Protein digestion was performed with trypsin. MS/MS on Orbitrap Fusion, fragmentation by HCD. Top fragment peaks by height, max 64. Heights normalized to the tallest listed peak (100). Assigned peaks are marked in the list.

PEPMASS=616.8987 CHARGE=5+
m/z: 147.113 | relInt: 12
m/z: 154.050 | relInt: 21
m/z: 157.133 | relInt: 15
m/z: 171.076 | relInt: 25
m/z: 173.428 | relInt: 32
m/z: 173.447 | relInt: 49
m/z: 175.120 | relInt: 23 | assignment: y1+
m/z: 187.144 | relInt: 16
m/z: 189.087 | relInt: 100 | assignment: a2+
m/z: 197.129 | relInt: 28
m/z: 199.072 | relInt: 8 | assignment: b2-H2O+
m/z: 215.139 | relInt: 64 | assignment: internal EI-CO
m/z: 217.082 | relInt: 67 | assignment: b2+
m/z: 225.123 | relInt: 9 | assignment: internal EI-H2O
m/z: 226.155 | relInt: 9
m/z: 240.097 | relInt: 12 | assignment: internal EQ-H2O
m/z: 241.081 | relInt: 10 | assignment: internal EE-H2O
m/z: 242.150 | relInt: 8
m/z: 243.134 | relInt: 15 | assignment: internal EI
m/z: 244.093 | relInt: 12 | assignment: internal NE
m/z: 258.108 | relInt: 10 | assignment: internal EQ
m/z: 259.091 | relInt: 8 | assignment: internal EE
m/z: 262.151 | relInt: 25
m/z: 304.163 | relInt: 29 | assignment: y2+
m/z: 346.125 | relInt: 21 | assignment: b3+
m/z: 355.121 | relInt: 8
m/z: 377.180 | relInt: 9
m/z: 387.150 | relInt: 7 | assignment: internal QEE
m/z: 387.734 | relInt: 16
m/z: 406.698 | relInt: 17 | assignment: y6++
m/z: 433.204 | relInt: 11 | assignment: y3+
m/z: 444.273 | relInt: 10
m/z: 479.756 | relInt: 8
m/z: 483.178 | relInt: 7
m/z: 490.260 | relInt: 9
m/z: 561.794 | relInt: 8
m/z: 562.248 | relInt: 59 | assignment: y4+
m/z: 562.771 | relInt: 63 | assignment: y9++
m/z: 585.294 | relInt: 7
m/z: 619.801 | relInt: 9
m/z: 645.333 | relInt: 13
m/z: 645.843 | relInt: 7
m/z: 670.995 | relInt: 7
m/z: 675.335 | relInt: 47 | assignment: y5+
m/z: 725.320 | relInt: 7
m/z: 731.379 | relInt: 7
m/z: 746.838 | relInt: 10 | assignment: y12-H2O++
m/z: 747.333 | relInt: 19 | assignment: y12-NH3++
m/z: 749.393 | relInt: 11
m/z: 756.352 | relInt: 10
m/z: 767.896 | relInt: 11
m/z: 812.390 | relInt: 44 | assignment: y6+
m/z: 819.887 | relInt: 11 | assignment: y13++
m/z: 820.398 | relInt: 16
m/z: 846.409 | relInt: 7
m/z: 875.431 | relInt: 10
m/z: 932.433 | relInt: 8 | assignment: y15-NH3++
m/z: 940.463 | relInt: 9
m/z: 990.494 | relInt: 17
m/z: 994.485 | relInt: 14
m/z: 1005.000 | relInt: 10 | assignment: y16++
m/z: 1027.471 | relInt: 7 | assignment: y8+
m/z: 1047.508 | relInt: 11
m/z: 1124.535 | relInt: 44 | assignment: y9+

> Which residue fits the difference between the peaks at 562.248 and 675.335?
The residue matching the gap of 113.087 is leucine or isoleucine (L/I), residue mass 113.084.

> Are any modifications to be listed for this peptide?
No.

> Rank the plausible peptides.
SEEIEQNELKEIKQEEPSQHIEEER (prob. 99%)